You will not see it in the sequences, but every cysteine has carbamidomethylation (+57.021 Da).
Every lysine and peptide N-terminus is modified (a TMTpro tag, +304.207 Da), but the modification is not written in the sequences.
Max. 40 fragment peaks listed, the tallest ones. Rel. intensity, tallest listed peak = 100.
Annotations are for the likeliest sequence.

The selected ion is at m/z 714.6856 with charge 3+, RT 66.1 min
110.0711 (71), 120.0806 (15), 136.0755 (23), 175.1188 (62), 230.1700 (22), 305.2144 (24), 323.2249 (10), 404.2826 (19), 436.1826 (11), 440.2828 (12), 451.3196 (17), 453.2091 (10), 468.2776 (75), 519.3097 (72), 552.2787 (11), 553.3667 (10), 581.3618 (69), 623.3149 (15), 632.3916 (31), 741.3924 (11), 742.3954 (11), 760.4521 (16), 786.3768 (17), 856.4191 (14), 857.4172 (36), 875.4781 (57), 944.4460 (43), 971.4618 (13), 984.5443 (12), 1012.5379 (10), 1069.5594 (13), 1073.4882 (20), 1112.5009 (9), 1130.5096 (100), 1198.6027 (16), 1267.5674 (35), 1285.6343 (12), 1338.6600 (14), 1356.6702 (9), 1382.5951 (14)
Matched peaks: [(175.1188, "y1+"), (453.2091, "y3+"), (552.2787, "y4+"), (623.3149, "y5+"), (786.3768, "y6+"), (857.4172, "y7+"), (944.4460, "y8+"), (1073.4882, "y9+"), (1130.5096, "y10+"), (1267.5674, "y11+"), (1382.5951, "y12+"), (404.2826, "b1+"), (519.3097, "b2+"), (632.3916, "b3+"), (760.4521, "b4+"), (875.4781, "b5+"), (1012.5379, "b6+"), (1069.5594, "b7+"), (1198.6027, "b8+"), (1285.6343, "b9+"), (1356.6702, "b10+"), (436.1826, "y3-NH3+"), (1112.5009, "y10-H2O+"), (1338.6600, "b10-H2O+"), (984.5443, "a6+"), (110.0711, "H immonium"), (136.0755, "Y immonium"), (305.2144, "whole tag")]
Ranking:
* VDLQDHGESAYAVYDR (prob. 99%)
Modified residues: only the fixed ones | Formula: C87[13C]7H141N23[15N]2O32 | Error: -0.0 ppm | Explained intensity: 74% | Bonds covered: 14 of 15 | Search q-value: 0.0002 | Protein: Tenascin (Tnc, Q80YX1) | Residues: 1983-1998 | Species: Mus musculus | Neutral mass: 2141.035 Da

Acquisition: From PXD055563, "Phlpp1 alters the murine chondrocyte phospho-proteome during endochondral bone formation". Biological source: Mus musculus. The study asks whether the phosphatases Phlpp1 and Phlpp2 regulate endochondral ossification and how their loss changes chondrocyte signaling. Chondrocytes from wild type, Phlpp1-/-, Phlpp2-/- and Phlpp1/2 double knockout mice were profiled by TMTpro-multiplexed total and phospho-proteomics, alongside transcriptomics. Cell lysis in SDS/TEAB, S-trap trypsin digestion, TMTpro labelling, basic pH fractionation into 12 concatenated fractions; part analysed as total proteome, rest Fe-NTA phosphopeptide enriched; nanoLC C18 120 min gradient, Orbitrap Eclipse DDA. Experimental condition: material: chondrocytes; extract: total protein (unenriched); fraction: 02. Cleavage enzyme: trypsin.